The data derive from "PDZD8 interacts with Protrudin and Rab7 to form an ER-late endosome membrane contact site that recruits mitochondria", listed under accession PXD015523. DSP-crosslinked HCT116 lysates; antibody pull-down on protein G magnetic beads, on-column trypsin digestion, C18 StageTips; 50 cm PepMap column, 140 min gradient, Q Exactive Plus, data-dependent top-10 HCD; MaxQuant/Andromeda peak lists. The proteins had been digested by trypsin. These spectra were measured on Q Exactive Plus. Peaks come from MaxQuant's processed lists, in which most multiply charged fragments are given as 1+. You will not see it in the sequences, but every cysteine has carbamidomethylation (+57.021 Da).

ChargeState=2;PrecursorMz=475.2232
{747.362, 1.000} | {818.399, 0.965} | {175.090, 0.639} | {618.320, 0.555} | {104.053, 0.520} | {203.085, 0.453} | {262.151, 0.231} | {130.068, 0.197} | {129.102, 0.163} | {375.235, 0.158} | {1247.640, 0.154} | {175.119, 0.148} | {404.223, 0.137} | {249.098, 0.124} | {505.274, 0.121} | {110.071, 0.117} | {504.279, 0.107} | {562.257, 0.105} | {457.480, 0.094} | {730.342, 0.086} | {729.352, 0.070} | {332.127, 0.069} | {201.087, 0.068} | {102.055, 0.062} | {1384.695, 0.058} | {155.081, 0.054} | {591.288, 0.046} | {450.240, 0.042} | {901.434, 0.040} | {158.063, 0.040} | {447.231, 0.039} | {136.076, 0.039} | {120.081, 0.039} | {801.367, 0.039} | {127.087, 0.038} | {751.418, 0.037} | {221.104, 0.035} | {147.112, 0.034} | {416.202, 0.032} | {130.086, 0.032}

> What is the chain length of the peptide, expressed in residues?
Its length is 8 residues.

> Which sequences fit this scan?
MAENELSR, probability 0.99

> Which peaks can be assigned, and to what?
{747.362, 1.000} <y6> | {818.399, 0.965} <y7> | {175.090, 0.639} <a2> | {618.320, 0.555} <y5> | {104.053, 0.520} <M immonium> | {203.085, 0.453} <b2> | {262.151, 0.231} <y2> | {130.068, 0.197} <unknown> | {129.102, 0.163} <unknown> | {375.235, 0.158} <y3> | {1247.640, 0.154} <unknown> | {175.119, 0.148} <y1> | {404.223, 0.137} <unknown> | {249.098, 0.124} <unknown> | {505.274, 0.121} <unknown> | {110.071, 0.117} <unknown> | {504.279, 0.107} <y4> | {562.257, 0.105} <unknown> | {457.480, 0.094} <unknown> | {730.342, 0.086} <y6-NH3> | {729.352, 0.070} <y6-H2O> | {332.127, 0.069} <b3> | {201.087, 0.068} <int. AE> | {102.055, 0.062} <E immonium> | {1384.695, 0.058} <unknown> | {155.081, 0.054} <unknown> | {591.288, 0.046} <unknown> | {450.240, 0.042} <unknown> | {901.434, 0.040} <unknown> | {158.063, 0.040} <unknown> | {447.231, 0.039} <unknown> | {136.076, 0.039} <unknown> | {120.081, 0.039} <unknown> | {801.367, 0.039} <y7-NH3> | {127.087, 0.038} <unknown> | {751.418, 0.037} <unknown> | {221.104, 0.035} <unknown> | {147.112, 0.034} <unknown> | {416.202, 0.032} <unknown> | {130.086, 0.032} <unknown>

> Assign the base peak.
m/z: 747.362 | Ion: y6 | Description: the last 6 residues (ENELSR), charge 1+

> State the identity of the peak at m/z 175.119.
Peak m/z 175.119 -> y1: the last residue (R), charge 1+.

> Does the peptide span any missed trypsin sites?
The peptide contains none.